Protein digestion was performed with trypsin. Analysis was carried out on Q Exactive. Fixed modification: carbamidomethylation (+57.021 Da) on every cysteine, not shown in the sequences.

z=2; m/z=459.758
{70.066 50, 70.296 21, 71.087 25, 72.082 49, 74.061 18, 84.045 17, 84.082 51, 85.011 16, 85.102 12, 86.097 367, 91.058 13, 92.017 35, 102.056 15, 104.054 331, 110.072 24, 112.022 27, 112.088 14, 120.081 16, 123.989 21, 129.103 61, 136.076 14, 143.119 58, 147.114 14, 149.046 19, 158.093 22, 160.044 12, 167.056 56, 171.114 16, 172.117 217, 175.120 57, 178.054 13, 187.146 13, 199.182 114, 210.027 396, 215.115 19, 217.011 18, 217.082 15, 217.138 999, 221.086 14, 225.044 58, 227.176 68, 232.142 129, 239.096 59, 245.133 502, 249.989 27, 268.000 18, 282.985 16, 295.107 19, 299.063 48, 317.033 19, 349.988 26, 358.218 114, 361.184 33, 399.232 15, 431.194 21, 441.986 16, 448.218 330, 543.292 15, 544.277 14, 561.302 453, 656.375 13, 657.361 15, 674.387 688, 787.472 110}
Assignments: [(175.120, "y1+"), (232.142, "y2+"), (361.184, "y3+"), (448.218, "y4+"), (561.302, "y5+"), (674.387, "y6+"), (787.472, "y7+"), (245.133, "b2+"), (358.218, "b3+"), (158.093, "y1-NH3+"), (215.115, "y2-NH3+"), (431.194, "y4-NH3+"), (543.292, "y5-H2O+"), (544.277, "y5-NH3+"), (656.375, "y6-H2O+"), (657.361, "y6-NH3+"), (217.138, "a2+"), (199.182, "internal-IL-CO"), (217.082, "internal-SE"), (227.176, "internal-IL"), (84.045, "Imm-E-H2O"), (86.097, "Imm-L/I"), (102.056, "Imm-E"), (104.054, "Imm-M"), (112.088, "Imm-R-NH3")]
Potential peptides:
- MILLSEGR | tentative, 50%
- MLLLSEGR | tentative, 50%
Measured neutral mass: 917.501 Da